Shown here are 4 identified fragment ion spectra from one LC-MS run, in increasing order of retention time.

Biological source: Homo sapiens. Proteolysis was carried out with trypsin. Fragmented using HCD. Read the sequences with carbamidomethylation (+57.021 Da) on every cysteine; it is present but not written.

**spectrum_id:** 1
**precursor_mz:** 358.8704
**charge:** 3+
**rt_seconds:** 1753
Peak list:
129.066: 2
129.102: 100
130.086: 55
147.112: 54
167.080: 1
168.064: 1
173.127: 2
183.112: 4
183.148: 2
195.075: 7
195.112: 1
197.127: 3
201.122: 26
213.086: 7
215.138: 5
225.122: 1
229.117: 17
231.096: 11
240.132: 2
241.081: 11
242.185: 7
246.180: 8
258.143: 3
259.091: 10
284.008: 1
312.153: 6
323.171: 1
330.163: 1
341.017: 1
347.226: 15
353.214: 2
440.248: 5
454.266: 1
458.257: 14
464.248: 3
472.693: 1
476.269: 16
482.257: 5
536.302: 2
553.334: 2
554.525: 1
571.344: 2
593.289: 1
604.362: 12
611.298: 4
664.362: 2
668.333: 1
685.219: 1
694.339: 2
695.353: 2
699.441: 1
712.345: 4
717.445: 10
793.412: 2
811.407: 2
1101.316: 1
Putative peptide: VEELKETVK, 0.99
Molecular formula: C47H83N11O17; Calculated mass: 1073.5968 Da; Cleavages seen: 7 of 8; Source protein: CCR4-NOT transcription complex subunit 1 (CNOT1, A5YKK6); Protein positions: 1115-1123; Taxon: Homo sapiens
Fragment matches: y1 147.112, y2 246.180, y3 347.226, y4 476.269, y5 604.362, y6 717.445, b2 229.117, y1-H2O 129.102, y1-NH3 130.086, y4-H2O 458.257, y6-H2O 699.441, b7-H2O 811.407, a2 201.122, a3 330.163, internal ET-H2O 213.086, internal ET 231.096, internal KE-H2O 240.132, internal EE-H2O 241.081, internal LK 242.185, internal KE 258.143, internal EE 259.091

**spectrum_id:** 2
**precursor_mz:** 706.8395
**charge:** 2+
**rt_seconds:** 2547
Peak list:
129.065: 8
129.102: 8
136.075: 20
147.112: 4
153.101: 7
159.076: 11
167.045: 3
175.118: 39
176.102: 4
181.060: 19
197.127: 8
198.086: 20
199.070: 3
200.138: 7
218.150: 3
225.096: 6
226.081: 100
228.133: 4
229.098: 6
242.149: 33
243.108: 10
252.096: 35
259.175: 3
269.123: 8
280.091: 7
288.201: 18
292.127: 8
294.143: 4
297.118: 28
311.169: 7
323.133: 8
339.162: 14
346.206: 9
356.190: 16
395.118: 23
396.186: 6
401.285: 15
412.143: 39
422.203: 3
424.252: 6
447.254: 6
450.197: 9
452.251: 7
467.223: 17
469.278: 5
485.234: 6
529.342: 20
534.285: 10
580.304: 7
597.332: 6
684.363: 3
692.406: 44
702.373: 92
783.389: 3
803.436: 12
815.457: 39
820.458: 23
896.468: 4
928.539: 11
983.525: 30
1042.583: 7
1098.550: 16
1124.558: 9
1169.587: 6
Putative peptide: [Acetyl]-SNADYQYQLLR, 0.99
Molecular formula: C62H93N17O21; Calculated mass: 1411.6732 Da; Cleavages seen: 9 of 10; Source protein: CCR4-NOT transcription complex subunit 7 (CNOT7, Q9UIV1); Protein positions: 56-66; Taxon: Homo sapiens
Fragment matches: y1 175.118, y2 288.201, y3 401.285, y4 529.342, y5 692.406, y6 820.458, y7 983.525, y8 1098.550, y9 1169.587, y6-NH3 803.436, b2-H2O 226.081, b3-H2O 297.118, b4-H2O 412.143, internal QL 242.149, internal YQ 292.127, imm. Y 136.075

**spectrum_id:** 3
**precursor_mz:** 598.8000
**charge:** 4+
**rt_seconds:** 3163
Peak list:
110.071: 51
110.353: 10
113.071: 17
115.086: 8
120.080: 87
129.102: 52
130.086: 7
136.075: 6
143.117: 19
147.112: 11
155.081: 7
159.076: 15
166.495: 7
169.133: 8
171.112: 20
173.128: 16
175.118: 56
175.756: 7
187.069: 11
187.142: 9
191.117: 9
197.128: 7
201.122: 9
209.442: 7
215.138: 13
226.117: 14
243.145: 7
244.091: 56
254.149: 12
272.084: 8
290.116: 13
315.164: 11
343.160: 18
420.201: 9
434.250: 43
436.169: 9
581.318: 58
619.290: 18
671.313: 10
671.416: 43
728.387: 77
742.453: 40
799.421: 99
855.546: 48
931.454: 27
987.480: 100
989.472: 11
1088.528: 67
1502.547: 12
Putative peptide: IGPQHQAGSDSLLTGMAFFKMR, 0.90
Molecular formula: C105H166N30O30S2; Calculated mass: 2391.1828 Da; Cleavages seen: 8 of 21; Source protein: CCR4-NOT transcription complex subunit 7 (CNOT7, Q9UIV1); Protein positions: 221-242; Taxon: Homo sapiens
Fragment matches: y1 175.118, y3 434.250, y4 581.318, y5 728.387, y6 799.421, y8 987.480, y9 1088.528, b2 171.112, a2 143.117, internal GP 155.081, internal TG 159.076, internal SL-CO 173.128, internal LT-CO 187.142, internal LT-H2O 197.128, internal SL 201.122, internal LT 215.138, internal PQ 226.117, internal TGM 290.116, internal PQHQAG 619.290, imm. H 110.071, imm. F 120.080

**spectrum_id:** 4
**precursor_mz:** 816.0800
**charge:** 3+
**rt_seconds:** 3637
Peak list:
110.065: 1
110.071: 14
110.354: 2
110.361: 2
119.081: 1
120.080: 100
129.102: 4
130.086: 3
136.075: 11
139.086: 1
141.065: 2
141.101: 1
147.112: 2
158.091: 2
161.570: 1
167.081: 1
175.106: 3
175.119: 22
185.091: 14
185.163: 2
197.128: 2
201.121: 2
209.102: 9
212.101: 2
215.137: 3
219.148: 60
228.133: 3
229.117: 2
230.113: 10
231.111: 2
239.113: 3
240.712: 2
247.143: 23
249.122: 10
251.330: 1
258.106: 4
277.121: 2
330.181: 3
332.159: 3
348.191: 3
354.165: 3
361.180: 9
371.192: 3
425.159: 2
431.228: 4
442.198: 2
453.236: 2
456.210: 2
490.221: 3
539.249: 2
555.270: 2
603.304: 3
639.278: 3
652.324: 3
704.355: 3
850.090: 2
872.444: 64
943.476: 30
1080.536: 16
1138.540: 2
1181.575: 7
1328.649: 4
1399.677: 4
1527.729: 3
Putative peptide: VFTTQELVQAFTHAPATLEADR as its M+1 isotope, 0.90
Molecular formula: C109H169N29O35; Calculated mass: 2444.2336 Da; Cleavages seen: 14 of 21; Source protein: Activator of 90 kDa heat shock protein ATPase homolog 1 (AHSA1, O95433); Protein positions: 225-246; Taxon: Homo sapiens
Fragment matches: y1 175.119, y3 361.180, y4 490.221, y5 603.304, y6 704.355, y8 872.444, y9 943.476, y10 1080.536, y11 1181.575, y12 1328.649, y13 1399.677, y14 1527.729, b2 247.143, b3 348.191, y1-NH3 158.091, b3-H2O 330.181, b4-H2O 431.228, a2 219.148, internal TL-H2O 197.128, internal HA 209.102, internal TQ-H2O 212.101, internal TL 215.137, internal VQ 228.133, internal TQ 230.113, internal FT-H2O 231.111, internal TH 239.113, internal FT 249.122, internal QE 258.106, internal QEL 371.192, imm. H 110.071, imm. F 120.080